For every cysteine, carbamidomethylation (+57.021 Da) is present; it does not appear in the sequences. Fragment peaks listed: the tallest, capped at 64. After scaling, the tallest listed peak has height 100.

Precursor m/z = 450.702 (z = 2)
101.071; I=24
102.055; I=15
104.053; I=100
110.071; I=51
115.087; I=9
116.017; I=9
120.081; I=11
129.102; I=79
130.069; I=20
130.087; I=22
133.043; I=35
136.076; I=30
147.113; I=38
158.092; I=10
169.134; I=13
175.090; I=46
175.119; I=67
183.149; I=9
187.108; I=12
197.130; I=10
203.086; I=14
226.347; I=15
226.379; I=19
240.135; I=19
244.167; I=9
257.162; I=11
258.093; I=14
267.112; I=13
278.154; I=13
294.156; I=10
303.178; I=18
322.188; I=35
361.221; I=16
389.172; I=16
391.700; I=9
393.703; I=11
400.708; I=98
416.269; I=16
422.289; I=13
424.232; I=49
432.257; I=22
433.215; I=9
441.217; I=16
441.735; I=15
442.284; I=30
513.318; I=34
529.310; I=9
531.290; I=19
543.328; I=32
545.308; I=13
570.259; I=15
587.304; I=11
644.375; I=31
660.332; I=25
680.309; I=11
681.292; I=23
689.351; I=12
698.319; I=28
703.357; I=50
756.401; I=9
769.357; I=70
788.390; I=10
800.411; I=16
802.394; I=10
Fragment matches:
101.071  imm(Q)
102.055  imm(E)
104.053  imm(M)
129.102  y1-H2O
130.087  y1-NH3
136.076  imm(Y)
147.113  y1
175.090  a2
203.086  b2
278.154  y2
441.217  y3
570.259  y4
680.309  y5-H2O
681.292  y5-NH3
698.319  y5
769.357  y6
Putative IDs:
1. MAQEYMK - 99%
Intensity explained: 35%; Bond coverage: 6 of 6; Order not fixed by the main ion series: none

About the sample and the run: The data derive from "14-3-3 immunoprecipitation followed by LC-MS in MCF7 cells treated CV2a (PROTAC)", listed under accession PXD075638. This sample is of Homo sapiens origin. Sample conditions: strain: MCF7; material: cells; extract: pan-14-3-3 immunoprecipitation. The digest was prepared with trypsin. Instrument: Orbitrap Exploris 480 (fragmentation by HCD).